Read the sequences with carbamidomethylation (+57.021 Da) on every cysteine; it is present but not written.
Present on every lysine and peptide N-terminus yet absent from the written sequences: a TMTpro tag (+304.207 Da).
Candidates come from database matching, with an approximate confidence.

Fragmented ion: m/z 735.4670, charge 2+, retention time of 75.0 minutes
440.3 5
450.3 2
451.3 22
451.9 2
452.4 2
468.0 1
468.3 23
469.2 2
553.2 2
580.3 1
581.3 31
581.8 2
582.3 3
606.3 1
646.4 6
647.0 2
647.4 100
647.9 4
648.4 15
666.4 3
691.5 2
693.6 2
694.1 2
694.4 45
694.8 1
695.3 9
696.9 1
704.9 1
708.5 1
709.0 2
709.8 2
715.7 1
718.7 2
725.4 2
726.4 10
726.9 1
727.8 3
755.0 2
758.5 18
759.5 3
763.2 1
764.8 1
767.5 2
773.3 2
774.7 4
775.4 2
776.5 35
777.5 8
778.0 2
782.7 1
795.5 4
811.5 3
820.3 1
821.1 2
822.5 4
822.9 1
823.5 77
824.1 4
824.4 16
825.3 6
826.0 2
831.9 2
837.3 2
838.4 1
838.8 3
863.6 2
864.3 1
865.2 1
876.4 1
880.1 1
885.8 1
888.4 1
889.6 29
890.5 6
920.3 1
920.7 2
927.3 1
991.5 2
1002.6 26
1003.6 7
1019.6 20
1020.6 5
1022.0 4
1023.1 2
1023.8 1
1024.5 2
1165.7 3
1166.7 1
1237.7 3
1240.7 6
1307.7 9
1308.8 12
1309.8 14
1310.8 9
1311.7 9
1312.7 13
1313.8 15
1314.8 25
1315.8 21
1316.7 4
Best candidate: YLIEPVK (99%)
Mods: only the fixed ones; Calculated monoisotopic mass: 1468.9150 Da; Error: +3.0 ppm; Matched intensity: 60%; Bonds covered: 5 of 6; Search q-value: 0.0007; Source protein: ADAM metallopeptidase domain 7 (ADAM7, A0A5K1VF20); Residues: 140-146; Organism: Macaca mulatta; Measured neutral mass: 1468.919 Da
Labelled peaks: a1 = 440.3; y1 = 451.3; b1 = 468.3; b1 iso1 = 469.2; b2 = 581.3; y3 = 647.4; a3 = 666.4; b3 = 694.4; parent-H2O²⁺ = 726.4; y4-H2O = 758.5; y4 = 776.5; y4 iso1 = 777.5; a4 = 795.5; b4 = 823.5; y5 = 889.6; y5 iso1 = 890.5; y6 = 1002.6; y6 iso1 = 1003.6; b6 = 1019.6; b6 iso1 = 1020.6

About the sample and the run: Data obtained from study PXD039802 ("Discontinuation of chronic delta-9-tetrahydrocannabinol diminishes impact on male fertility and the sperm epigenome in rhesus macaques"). The sample derives from Macaca mulatta. Sample details: run type: fraction series; material: seminal fluid; mixed conditions: pre-THC, moderate THC, heavy THC and post-discontinuation samples plus pooled reference. The proteins had been digested by trypsin. The instrument was Orbitrap Fusion. Fragment masses are of low resolution, good to about 0.5 m/z.